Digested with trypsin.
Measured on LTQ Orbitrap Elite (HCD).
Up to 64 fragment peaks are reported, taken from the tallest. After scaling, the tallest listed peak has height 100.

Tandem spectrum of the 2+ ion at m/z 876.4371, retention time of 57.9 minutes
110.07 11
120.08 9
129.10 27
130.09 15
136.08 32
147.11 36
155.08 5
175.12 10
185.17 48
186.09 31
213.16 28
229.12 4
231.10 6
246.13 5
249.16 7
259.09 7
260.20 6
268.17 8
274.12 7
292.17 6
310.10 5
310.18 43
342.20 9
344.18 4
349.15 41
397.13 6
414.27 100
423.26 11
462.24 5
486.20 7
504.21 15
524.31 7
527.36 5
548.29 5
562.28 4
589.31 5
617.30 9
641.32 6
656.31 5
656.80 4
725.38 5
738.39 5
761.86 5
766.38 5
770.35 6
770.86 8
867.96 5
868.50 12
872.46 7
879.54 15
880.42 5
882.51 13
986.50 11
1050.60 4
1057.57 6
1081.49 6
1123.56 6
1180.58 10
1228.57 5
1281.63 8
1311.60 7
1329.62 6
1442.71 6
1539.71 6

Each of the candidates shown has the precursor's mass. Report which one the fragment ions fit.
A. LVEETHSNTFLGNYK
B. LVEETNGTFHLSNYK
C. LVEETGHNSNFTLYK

C

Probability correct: 0.99
Ion assignments:
110.07  Imm-H
120.08  Imm-F
129.10  y1-H2O
130.09  y1-NH3
136.08  Imm-Y
147.11  y1
185.17  a2
213.16  b2
229.12  VE internal
231.10  ET internal
259.09  EE internal
292.17  y2-H2O
310.18  y2
342.20  b3
349.15  SNF internal
423.26  y3
524.31  y4
562.28  y9²⁺
641.32  y11²⁺
656.80  b12-NH3²⁺
738.39  a7
766.38  b7
872.46  y7
880.42  b8
986.50  y8
1081.49  b10
1123.56  y9
1180.58  y10
1228.57  b11
1281.63  y11
1311.60  b12-H2O
1329.62  b12
1442.71  b13
1539.71  y13